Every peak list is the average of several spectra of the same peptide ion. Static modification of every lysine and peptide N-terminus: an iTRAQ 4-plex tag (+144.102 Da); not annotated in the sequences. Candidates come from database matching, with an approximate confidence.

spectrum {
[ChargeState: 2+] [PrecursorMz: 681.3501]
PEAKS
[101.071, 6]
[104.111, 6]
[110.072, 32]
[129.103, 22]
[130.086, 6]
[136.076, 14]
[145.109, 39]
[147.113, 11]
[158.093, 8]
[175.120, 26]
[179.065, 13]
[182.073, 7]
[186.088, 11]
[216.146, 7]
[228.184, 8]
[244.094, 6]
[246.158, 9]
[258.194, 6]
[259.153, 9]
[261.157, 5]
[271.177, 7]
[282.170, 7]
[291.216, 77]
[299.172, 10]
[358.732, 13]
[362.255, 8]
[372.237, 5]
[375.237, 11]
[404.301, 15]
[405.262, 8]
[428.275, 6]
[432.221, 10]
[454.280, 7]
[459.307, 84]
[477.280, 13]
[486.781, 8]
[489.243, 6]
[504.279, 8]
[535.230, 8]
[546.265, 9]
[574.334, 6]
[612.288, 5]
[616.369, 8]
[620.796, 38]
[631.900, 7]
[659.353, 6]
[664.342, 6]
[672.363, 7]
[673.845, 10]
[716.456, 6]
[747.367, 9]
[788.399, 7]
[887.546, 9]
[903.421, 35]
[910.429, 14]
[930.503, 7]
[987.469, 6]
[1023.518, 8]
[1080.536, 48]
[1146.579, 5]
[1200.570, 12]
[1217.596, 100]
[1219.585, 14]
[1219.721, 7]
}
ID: HGLYNEEISR
Confidence: confident, 99%
Modifications: only the fixed ones
Matched intensity: 24%
Stretches of unproven order: N5-E6, I8-S9
Peaks accounted for:
  110.072 H immonium
  136.076 Y immonium
  145.109 cleaved tag
  158.093 y1-NH3
  175.120 y1
  282.170 b1
  375.237 y3
  504.279 y4
  747.367 y6
  910.429 y7
  987.469 b7
  1023.518 y8
  1080.536 y9

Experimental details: The sample analysed here came from Plasmodium falciparum. The experiment used HCD for fragmentation.